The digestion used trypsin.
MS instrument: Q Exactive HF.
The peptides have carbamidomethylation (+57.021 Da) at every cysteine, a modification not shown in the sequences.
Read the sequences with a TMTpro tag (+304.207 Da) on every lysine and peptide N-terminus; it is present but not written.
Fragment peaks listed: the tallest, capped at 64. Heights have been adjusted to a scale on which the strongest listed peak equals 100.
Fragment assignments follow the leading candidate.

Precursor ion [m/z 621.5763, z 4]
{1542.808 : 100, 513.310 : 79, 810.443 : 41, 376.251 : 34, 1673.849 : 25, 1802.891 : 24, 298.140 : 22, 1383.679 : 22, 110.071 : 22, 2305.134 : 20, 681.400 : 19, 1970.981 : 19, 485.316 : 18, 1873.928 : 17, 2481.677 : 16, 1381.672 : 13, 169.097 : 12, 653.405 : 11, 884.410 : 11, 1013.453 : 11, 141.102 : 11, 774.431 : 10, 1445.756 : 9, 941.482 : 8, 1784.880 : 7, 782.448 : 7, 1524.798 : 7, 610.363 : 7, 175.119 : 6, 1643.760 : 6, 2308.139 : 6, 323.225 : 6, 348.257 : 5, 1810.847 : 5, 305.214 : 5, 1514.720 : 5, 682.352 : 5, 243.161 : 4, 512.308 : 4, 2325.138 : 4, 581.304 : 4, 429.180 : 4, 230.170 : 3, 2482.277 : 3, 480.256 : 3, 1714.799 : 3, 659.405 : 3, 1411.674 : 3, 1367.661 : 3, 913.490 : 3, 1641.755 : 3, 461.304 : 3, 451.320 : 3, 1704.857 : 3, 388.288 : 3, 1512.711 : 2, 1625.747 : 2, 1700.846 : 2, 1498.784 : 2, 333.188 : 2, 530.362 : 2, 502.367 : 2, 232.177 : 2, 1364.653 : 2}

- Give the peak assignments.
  {"H immonium": 110.071, "internal-PA-CO": 141.102, "internal-PA": 169.097, "y1": 175.119, "internal-PAE": 298.140, "cleaved tag": 305.214, "y3": 333.188, "a1": 348.257, "b1": 376.251, "internal-PAEM": 429.180, "y4": 480.256, "a2": 485.316, "internal-PK-CO": 502.367, "b2": 513.310, "internal-PK": 530.362, "y5": 581.304, "b3": 610.363, "a4": 653.405, "internal-PKE": 659.405, "b4": 681.400, "y6": 682.352, "internal-PKED": 774.431, "a5": 782.448, "b5": 810.443, "y8": 884.410, "a6": 913.490, "b6": 941.482, "y9": 1013.453, "y10": 1445.756, "y11-H2O": 1524.798, "y11": 1542.808, "y12": 1673.849, "y13": 1802.891, "y14": 1873.928, "y15": 1970.981}

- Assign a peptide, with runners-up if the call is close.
  AHPAEMPKEDSTTFASR
Chance of being right: 0.99

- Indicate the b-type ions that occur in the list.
  b1, b2, b3, b4, b5 and b6.

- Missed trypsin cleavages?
  1, after K8.